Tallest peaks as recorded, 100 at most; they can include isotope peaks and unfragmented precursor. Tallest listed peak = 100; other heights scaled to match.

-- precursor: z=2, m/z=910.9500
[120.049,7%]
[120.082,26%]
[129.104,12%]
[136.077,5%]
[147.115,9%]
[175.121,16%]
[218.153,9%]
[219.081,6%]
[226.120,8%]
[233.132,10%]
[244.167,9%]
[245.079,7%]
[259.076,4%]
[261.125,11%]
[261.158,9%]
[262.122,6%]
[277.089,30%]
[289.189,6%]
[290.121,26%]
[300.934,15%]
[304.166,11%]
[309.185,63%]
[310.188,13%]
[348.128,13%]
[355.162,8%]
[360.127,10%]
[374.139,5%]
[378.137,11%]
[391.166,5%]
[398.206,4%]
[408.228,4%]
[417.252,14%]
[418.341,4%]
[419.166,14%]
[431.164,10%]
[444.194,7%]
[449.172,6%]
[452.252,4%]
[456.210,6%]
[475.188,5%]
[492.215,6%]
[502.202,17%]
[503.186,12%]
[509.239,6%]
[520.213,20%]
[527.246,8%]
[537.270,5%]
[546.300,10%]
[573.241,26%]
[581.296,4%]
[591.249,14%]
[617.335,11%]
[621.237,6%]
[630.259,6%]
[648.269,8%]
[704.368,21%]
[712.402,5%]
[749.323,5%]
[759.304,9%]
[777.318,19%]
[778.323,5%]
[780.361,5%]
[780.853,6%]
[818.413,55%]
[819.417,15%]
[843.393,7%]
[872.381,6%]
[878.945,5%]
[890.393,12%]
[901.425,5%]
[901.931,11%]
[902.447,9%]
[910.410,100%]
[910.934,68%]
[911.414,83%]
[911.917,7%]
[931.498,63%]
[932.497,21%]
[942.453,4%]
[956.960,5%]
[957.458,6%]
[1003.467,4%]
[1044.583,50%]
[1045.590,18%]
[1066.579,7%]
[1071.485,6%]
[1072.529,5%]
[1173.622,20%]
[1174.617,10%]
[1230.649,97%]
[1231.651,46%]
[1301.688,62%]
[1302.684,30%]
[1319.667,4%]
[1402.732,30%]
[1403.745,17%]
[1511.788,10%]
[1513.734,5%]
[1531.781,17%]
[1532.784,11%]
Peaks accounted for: y11 at 1230.649 | y8 at 931.498 | y12 at 1301.688 | y7 at 818.413 | y9 at 1044.583 | y11 iso1 at 1231.651 | y13 at 1402.732 | y12 iso1 at 1302.684 | int. M[+15.9949]E at 277.089 | b3 at 290.121 | b6-H2O at 573.241 | y8 iso1 at 932.497 | y6 at 704.368 | b5 at 520.213 | y10 at 1173.622 | b8 at 777.318 | y9 iso1 at 1045.590 | y14 at 1531.781 | b5-H2O at 502.202 | y13 iso1 at 1403.745 | y1 at 175.121 | y7 iso1 at 819.417 | y3 at 417.252 | b6 at 591.249 | b4 at 419.166 | int. AM[+15.9949]E at 348.128 | b9 at 890.393 | y2 at 304.166 | y14 iso1 at 1532.784 | y5 at 617.335 | int. M[+15.9949]ET at 378.137 | y4 at 546.300 | int. M[+15.9949]ET-H2O at 360.127 | y10 iso1 at 1174.617 | precursor-NH3^2 at 902.447 | b8-H2O at 759.304 | b7 at 648.269 | b3-CH4SO at 226.120 | b9-H2O at 872.381 | int. AM[+15.9949]ET at 449.172 | a3 at 262.122 | b7-H2O at 630.259 | int. AM[+15.9949] at 219.081 | a8 at 749.323 | b8 iso1 at 778.323 | precursor-CH4SO^2 at 878.945 | int. M[+15.9949]E-H2O at 259.076
Sequence: AAM[+15.9949]ETAGEIINSAELER
Match probability: 0.99
Close rivals: none
Mods: oxidation on M3; Formula: C74H125N21O30S; Mass error: +12.8 ppm; Intensity explained: 58%; Cleavages seen: 14 of 16; From protein: DEAD-box ATP-dependent RNA helicase CshA (cshA, A0A5F0MT66); Order taken from the database: A1-M3

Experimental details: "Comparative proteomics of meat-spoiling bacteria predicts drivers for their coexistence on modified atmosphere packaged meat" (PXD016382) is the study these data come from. Experimental condition: material: bacterial cells; medium: meat simulation medium; time: exponential growth phase. The proteins underwent trypsin digestion. Instrument and fragmentation method: Q Exactive HF-X, HCD.